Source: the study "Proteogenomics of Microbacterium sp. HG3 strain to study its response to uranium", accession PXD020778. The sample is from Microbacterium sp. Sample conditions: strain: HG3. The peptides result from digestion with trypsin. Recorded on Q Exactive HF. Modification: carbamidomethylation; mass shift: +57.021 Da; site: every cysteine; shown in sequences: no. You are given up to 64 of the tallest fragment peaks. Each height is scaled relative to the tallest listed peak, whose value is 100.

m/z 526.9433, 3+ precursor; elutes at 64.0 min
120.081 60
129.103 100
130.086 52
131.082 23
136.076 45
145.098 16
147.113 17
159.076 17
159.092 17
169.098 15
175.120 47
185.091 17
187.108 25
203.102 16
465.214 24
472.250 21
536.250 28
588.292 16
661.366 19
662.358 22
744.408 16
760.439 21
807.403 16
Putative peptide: TTTAVNIASALAGM(+15.99)GGK
Confidence in the match: probable, 90%
Monoisotopic mass: 1577.8083 Da | Precursor error: -0.1 ppm | Explained intensity: 55% | Neutral mass: 1577.808 Da | Order taken from the database: T3-N6, I7-A8, S9-L11, G13-M14
What each peak is: 129.103: y1-H2O, 130.086: y1-NH3, 536.250: y6, 187.108: y2-NH3, 465.214: y5, 131.082: y3++, 472.250: y6-CH4SO, 147.113: y1, 185.091: b2-H2O, 807.403: y9, 203.102: b2, 588.292: b6